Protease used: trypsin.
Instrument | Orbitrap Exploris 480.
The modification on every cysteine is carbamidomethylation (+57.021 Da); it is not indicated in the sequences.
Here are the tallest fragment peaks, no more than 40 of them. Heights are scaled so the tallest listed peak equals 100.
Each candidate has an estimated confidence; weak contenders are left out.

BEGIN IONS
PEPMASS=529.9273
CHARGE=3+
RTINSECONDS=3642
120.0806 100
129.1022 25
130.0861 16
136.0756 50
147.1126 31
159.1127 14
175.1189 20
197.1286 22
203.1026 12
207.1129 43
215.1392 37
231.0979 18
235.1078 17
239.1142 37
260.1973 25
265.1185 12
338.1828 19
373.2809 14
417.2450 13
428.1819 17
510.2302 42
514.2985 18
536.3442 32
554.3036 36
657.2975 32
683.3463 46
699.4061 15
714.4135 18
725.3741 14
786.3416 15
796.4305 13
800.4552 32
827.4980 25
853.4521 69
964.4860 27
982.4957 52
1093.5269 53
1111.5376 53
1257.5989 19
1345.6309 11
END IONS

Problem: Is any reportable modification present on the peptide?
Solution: No reportable modification.

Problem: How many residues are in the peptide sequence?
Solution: The peptide has 13 residues.

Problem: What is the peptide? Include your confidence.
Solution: ELSFEEGIEHLER (prob. 99%)

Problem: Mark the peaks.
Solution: imm. F = 120.0806, y7 = 853.4521, y9 = 1111.5376, y9-H2O = 1093.5269, y8 = 982.4957, y5 = 683.3463, internal-SF-CO = 207.1129, a2 = 215.1392, y4 = 554.3036, y8-H2O = 964.4860, y1 = 175.1189, internal-SF = 235.1078, y6 = 796.4305, y3 = 417.2450, y11 = 1345.6309

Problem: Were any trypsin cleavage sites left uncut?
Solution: Missed sites: 0.